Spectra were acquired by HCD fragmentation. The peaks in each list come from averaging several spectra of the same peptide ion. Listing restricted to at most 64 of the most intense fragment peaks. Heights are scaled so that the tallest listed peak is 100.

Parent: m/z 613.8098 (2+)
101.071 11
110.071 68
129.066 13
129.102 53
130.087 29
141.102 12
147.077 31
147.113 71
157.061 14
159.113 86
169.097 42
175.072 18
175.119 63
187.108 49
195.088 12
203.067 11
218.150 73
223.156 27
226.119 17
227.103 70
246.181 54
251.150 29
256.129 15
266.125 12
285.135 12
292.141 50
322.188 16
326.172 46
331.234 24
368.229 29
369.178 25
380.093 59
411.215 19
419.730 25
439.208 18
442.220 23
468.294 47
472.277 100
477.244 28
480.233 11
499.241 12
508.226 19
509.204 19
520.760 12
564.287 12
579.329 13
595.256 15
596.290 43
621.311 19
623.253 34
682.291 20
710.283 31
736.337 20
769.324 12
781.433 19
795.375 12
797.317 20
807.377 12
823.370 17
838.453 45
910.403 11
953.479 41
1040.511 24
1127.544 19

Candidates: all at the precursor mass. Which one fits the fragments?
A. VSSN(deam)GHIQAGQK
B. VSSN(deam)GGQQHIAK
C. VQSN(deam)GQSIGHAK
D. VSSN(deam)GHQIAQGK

Which one? B, VSSN(deam)GGQQHIAK. Matches (b and y ions) = 11 for A, 13 for B, 4 for C and 11 for D.

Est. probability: 99%
Identified fragments: a2 (159.113); y2 (218.150); y1 (147.113); immonium H (110.071); y1-H2O (129.102); b2 (187.108); y4 (468.294); y8 (838.453); b2-H2O (169.097); y9 (953.479); y1-NH3 (130.087); y9^2 (477.244); y8^2 (419.730); y3 (331.234); y10 (1040.511); y11 (1127.544); y7 (781.433); y8-NH3^2 (411.215); internal HIA (322.188); b3-H2O (256.129); y5-NH3 (579.329); y10^2 (520.760); immonium Q (101.071)